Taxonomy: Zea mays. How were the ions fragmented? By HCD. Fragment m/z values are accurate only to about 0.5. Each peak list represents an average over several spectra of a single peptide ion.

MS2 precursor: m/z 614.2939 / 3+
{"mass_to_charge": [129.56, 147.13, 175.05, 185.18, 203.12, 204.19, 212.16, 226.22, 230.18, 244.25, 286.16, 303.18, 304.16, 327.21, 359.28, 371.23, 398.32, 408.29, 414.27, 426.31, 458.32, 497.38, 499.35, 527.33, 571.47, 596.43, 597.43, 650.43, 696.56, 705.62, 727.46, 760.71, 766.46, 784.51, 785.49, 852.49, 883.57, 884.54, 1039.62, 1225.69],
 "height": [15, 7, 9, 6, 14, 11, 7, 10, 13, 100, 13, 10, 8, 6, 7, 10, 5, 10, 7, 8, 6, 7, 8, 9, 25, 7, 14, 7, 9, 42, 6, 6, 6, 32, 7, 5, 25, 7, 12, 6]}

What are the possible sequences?
SDTQPSGEGVVGLGHTDGK (confidence 99%)

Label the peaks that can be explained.
y1 (147.13) | y2 (204.19) | y7 (727.46) | y8 (784.51) | y9 (883.57) | y11 (1039.62) | y13 (1225.69) | y15++ (705.62) | b2 (203.12) | y6-H2O (596.43) | y8-H2O (766.46) | y15-H2O++ (696.56) | b2-H2O (185.18) | b3-H2O (286.16) | b4-H2O (414.27) | a2 (175.05) | y8 isotope (785.49) | y9 isotope (884.54)

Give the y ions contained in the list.
y1, y2, y7, y8, y9, y11, y13 and y15.

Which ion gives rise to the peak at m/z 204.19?
m/z 204.19 is identified as y2, representing the last 2 residues (GK), charge 1+.

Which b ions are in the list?
b2.